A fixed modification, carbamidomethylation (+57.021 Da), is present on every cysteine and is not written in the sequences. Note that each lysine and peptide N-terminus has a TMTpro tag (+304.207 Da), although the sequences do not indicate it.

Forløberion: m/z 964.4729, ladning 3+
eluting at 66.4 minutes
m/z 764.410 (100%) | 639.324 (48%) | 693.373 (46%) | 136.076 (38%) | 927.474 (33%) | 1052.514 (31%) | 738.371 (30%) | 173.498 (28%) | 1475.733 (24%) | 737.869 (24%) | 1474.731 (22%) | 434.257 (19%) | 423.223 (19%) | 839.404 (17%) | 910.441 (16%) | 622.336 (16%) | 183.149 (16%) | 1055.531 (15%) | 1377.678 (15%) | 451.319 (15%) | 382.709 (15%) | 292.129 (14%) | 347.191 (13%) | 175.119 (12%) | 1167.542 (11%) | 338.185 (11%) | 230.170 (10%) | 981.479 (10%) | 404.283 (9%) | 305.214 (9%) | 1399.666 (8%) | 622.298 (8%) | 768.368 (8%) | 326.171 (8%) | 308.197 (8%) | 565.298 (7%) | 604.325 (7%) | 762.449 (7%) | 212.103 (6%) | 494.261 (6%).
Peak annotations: 175.119 -> y1 +R; 639.324 -> y5; 768.368 -> y6 +E; 839.404 -> y7 +A; 910.441 -> y8 +A; 981.479 -> y9 +A; 1052.514 -> y10 +A; 1167.542 -> y11 +D; 1377.678 -> y13 +PI; 1474.731 -> y14 +P; 737.869 -> y14++; 434.257 -> b1 +E; 622.336 -> b3 +ST; 693.373 -> b4 +A; 764.410 -> b5 +A; 927.474 -> b6 +Y; 1055.531 -> b7 +Q; 622.298 -> y5-NH3; 604.325 -> b3-H2O; 1399.666 -> b11-H2O; 292.129 -> int(YQ); 308.197 -> int(PPI); 326.171 -> int(PID); 423.223 -> int(PPID); 494.261 -> int(PPIDA); 565.298 -> int(PPIDAA); 136.076 -> imm(Y); 305.214 -> cleaved tag; 738.371 -> y14++ isotope; 1475.733 -> y14 isotope
Hits:
1. ESTAAYQTSSSPPIDAAAAEPYGFR | almost certain, 99%
Error: +0.8 ppm
Cleavages seen: 16 of 24
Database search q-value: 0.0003

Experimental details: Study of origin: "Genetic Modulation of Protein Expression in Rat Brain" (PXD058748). organism=Rattus norvegicus. Sample conditions: material: whole brain. Digestion was done with trypsin. The instrument was Orbitrap Fusion, and the fragmentation method was HCD.